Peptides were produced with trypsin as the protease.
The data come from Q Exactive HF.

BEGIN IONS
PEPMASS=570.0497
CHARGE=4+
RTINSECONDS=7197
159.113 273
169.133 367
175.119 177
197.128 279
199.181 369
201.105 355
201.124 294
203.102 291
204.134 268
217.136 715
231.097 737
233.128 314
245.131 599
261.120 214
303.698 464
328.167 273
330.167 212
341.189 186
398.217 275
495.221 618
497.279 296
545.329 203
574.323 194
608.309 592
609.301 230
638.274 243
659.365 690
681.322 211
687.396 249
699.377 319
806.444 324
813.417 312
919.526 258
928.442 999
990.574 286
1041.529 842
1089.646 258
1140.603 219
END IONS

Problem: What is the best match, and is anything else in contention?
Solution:
1. VSPYYALLTEVLDNTTVGHGK (99%)

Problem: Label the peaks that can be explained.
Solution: 159.113: a2, 204.134: y2, 330.167: internal TEV, 341.189: y3, 398.217: y4, 495.221: internal PYYA, 497.279: y5, 608.309: internal PYYAL, 681.322: b6, 699.377: y7, 813.417: y8, 928.442: y9, 1041.529: y10, 1140.603: y11

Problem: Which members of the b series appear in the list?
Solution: b6.

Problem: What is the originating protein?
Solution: LTA synthase family protein (IGS65_003970, A0AAX1K4I7), residues 790 to 810; it is shared, with other genes numbering 1.

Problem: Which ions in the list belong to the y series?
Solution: y2, y3, y4, y5, y7, y8, y9, y10 and y11.